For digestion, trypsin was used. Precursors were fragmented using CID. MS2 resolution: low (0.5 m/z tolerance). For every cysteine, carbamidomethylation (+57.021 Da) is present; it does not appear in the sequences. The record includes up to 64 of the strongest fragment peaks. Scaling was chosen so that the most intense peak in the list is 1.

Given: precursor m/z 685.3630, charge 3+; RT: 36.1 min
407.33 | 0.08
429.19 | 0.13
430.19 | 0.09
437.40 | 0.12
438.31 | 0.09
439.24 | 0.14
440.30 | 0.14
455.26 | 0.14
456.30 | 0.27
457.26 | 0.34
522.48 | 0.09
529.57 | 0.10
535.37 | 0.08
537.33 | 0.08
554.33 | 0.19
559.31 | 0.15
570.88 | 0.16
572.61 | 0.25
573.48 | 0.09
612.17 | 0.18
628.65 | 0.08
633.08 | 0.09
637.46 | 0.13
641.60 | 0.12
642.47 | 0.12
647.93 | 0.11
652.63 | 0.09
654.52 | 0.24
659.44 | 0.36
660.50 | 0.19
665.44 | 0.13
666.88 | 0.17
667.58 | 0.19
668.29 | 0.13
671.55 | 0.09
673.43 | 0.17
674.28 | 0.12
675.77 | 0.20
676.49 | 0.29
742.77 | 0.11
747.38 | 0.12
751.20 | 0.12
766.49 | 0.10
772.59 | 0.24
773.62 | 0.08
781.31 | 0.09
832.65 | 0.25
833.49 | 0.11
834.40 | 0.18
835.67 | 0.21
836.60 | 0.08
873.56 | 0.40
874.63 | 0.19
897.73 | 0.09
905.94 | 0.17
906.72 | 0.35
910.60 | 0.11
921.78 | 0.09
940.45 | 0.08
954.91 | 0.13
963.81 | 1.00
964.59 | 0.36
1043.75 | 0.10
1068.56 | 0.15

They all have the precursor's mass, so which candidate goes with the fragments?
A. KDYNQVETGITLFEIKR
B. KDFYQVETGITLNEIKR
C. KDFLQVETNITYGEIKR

Candidate B: KDFYQVETGITLNEIKR. b and y ions matched to peaks: 6 for A, 19 for B and 4 for C.

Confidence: 99%
Matched peaks: [(659.44, "y5+"), (772.59, "y6+"), (873.56, "y7+"), (1043.75, "y9+"), (522.48, "y9++"), (637.46, "y11++"), (751.20, "y13++"), (832.65, "y14++"), (905.94, "y15++"), (963.81, "y16++"), (554.33, "b4+"), (781.31, "b6+"), (910.60, "b7+"), (1068.56, "b9+"), (940.45, "b16++"), (537.33, "b4-NH3+"), (660.50, "y5+ isotope"), (773.62, "y6+ isotope"), (874.63, "y7+ isotope")]